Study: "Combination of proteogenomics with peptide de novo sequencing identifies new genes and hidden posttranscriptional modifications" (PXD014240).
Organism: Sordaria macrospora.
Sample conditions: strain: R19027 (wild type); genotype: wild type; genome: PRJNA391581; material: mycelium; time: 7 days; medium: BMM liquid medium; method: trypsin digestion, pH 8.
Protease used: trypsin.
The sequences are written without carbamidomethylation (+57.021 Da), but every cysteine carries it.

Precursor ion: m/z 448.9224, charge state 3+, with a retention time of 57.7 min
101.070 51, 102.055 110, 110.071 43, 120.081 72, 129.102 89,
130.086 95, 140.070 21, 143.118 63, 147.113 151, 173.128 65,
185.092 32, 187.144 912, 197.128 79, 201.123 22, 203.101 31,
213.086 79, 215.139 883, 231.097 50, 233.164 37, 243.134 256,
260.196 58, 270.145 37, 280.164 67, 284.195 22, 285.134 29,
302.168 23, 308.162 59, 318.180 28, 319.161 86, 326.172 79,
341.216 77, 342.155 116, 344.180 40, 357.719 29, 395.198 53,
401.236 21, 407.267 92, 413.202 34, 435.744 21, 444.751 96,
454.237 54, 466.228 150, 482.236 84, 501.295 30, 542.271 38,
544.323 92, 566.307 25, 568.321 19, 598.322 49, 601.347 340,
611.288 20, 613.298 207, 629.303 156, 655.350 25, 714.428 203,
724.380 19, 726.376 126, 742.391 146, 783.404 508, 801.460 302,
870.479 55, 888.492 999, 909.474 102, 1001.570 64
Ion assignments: y8 = 888.492, a2 = 215.139, y5 = 601.347, y7 = 801.460, b2 = 243.134, y6 = 714.428, y1 = 147.113, int. GHF = 342.155, imm E = 102.055, y8^2+ = 444.751, y1-17 = 130.086, y3 = 407.267, y4 = 544.323, y1-18 = 129.102, int. ET-18 = 213.086, b3-18 = 326.172, imm F = 120.081, int. LS-28 = 173.128, y9 = 1001.570, y2 = 260.196, y8-18 = 870.479, int. ET = 231.097, imm H = 110.071, b3 = 344.180, int. ET-28 = 203.101, y9^2+ = 501.295, y6^2+ = 357.719, int. HF = 285.134, int. TLS = 302.168, int. LS = 201.123, y8-18^2+ = 435.744, y7^2+ = 401.236
Top hit: LETLSSLGHFLK (0.99)
Mods: none | Formula: C62H101N15O18 | Error: +0.3 ppm | Matched intensity: 58% | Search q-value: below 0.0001 | Organism: Sordaria macrospora | Residues the ladder does not order: L1-E2
Another precursor seems to contribute: LGLFFGDK (2+, m/z 448.75): b3 = 284.195, y3 = 319.161, y4 = 466.228, y5 = 613.298, y7 = 783.404